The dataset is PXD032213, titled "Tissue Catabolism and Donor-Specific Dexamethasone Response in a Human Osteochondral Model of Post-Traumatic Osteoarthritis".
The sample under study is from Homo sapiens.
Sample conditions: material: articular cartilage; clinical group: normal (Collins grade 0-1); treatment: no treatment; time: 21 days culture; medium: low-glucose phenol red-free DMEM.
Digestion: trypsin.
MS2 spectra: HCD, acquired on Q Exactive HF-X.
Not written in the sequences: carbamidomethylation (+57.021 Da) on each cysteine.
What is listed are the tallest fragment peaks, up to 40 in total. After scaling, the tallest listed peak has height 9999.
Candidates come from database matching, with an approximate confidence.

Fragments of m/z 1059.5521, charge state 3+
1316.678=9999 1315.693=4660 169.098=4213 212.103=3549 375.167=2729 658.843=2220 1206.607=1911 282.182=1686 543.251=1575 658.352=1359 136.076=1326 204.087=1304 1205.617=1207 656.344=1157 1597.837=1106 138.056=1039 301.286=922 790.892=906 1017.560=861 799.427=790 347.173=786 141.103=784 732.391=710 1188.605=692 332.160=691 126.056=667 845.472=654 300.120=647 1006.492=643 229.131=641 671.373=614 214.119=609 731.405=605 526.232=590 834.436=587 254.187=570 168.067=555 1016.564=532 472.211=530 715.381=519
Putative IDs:
1. VNSAYQDKVSLPNYPAIPSDATLEVQ(deam)SLR | 80%
Labelled peaks:
1316.678=9999[y12] 1315.693=4660[unassigned] 169.098=4213[unassigned] 212.103=3549[unassigned] 375.167=2729[internal-PNY] 658.843=2220[y12^2] 1206.607=1911[unassigned] 282.182=1686[internal-PAI] 543.251=1575[unassigned] 658.352=1359[unassigned] 136.076=1326[imm. Y] 204.087=1304[unassigned] 1205.617=1207[b11] 656.344=1157[internal-PNYPAI] 1597.837=1106[y15] 138.056=1039[unassigned] 301.286=922[unassigned] 790.892=906[unassigned] 1017.560=861[y9] 799.427=790[y15^2] 347.173=786[unassigned] 141.103=784[unassigned] 732.391=710[y6] 1188.605=692[unassigned] 332.160=691[internal-YPA] 126.056=667[unassigned] 845.472=654[y7] 300.120=647[internal-PSD] 1006.492=643[unassigned] 229.131=641[unassigned] 671.373=614[unassigned] 214.119=609[b2] 731.405=605[unassigned] 526.232=590[unassigned] 834.436=587[unassigned] 254.187=570[unassigned] 168.067=555[unassigned] 1016.564=532[unassigned] 472.211=530[unassigned] 715.381=519[y13^2]